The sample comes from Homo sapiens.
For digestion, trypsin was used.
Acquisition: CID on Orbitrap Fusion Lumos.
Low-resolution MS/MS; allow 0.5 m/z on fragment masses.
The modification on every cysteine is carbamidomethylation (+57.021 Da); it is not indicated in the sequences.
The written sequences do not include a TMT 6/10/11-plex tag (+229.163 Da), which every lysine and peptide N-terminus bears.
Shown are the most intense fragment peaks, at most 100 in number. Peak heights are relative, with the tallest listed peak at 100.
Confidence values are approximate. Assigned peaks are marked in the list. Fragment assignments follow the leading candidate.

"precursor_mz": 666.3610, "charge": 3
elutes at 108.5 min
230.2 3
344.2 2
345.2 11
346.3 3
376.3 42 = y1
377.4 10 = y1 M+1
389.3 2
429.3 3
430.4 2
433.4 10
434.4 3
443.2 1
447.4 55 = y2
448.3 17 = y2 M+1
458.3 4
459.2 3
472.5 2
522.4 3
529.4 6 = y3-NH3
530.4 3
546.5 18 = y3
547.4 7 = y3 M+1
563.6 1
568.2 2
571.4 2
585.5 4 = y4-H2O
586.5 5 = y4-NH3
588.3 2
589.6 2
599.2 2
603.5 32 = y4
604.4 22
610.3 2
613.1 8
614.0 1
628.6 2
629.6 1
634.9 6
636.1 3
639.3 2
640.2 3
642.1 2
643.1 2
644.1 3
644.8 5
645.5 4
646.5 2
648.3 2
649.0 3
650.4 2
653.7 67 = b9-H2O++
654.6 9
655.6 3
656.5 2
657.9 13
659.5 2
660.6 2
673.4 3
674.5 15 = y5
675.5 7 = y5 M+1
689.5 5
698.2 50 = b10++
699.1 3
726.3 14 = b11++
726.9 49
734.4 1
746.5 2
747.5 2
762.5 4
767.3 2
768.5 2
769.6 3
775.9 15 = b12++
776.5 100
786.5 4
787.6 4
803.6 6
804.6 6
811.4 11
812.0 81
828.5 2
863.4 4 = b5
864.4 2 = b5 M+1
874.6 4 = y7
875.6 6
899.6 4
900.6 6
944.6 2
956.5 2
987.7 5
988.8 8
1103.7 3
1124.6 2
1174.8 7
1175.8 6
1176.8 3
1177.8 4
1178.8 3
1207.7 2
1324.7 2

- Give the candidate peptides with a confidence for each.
  ELDM[Oxidation]EPYTVAGVAK
Match probability: 0.99
Other contenders: none close

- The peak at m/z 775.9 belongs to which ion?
  The ion b12++ accounts for m/z 775.9: the first 12 residues (ELDMEPYTVAGV), charge 2+.

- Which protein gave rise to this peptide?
  Ubiquitin carboxyl-terminal hydrolase 9X (USP9X, Q93008), residues 1821 to 1834.